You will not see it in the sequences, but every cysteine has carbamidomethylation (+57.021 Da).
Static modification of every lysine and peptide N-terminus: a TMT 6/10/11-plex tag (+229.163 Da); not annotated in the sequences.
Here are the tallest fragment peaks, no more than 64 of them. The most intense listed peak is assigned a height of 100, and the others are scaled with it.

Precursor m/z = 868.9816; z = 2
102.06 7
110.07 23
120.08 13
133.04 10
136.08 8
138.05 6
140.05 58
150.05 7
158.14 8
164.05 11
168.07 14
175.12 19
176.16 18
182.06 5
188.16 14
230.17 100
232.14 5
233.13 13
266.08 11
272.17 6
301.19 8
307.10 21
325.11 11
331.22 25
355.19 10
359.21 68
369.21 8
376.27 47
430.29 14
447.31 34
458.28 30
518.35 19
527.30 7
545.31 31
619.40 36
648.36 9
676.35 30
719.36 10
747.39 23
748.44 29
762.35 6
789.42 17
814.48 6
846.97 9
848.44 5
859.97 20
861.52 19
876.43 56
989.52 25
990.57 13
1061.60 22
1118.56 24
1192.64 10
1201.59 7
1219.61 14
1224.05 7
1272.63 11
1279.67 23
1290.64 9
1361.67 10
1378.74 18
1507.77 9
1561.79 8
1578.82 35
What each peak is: 376.27 (y1+ +K), 447.31 (y2+ +A), 518.35 (y3+ +A), 619.40 (y4+ +T), 748.44 (y5+ +E), 861.52 (y6+ +I), 990.57 (y7+ +E), 1061.60 (y8+ +A), 1192.64 (y9+ +M), 1279.67 (y10+ +S), 1378.74 (y11+ +V), 359.21 (b1+ +E), 458.28 (b2+ +V), 545.31 (b3+ +S), 676.35 (b4+ +M), 747.39 (b5+ +A), 876.43 (b6+ +E), 989.52 (b7+ +I), 1118.56 (b8+ +E), 1219.61 (b9+ +T), 1290.64 (b10+ +A), 1361.67 (b11+ +A), 527.30 (b3-H2O+), 1201.59 (b9-H2O+), 1272.63 (b10-H2O+), 331.22 (a1+), 430.29 (a2+), 648.36 (a4+), 848.44 (a6+), 859.97 (precursor-H2O++), 102.06 (imm. E), 230.17 (tag ion)
Putative peptide: EVSMAEIETAAK
Probability: 99%
PTMs: only the fixed ones
Theoretical neutral mass: 1735.9432 Da
Backbone bonds with an ion: 11 of 11
Protein match: ABC-type xenobiotic transporter (NEMVEDRAFT_v1g237874, A7RFK3)
Position in protein: 976-987
Taxon: Nematostella vectensis

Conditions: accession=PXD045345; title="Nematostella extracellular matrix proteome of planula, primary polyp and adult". Species of origin: Nematostella vectensis. Sample details: material: decellularized mesoglea (extracellular matrix). The protease used was trypsin. Spectra from Q Exactive.